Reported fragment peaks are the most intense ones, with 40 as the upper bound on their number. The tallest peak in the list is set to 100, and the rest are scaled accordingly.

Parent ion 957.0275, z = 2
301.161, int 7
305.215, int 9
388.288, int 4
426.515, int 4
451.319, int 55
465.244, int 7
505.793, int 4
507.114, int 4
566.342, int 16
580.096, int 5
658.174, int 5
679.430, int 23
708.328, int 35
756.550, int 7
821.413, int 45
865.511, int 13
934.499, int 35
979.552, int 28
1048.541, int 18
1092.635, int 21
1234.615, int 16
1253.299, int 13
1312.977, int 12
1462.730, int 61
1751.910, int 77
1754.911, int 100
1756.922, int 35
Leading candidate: [TMTpro]-C[Carbamidomethyl]NEIINWLDK[TMTpro] [99%]
Mods: a TMTpro tag on the N-terminus, carbamidomethylation on C1 and a TMTpro tag on K10 | Chemical formula: C73[13C]14H139N17[15N]4O24S | Error: +1.6 ppm | Cleavages seen: 8 of 9 | Protein: Heat shock cognate 71 kDa protein (HSPA8, P11142) | Protein positions: 574-583 | Neutral mass: 1912.040 Da
Marked peaks: {"cleaved tag": 305.215, "y1+": 451.319, "b1+": 465.244, "y2+": 566.342, "y3+": 679.430, "b3+": 708.328, "b4+": 821.413, "y4+": 865.511, "b5+": 934.499, "y5+": 979.552, "b6+": 1048.541, "y6+": 1092.635, "b7+": 1234.615, "b9+": 1462.730}

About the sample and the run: The sample was prepared from Homo sapiens. The proteins had been digested by trypsin. The instrument was Q Exactive.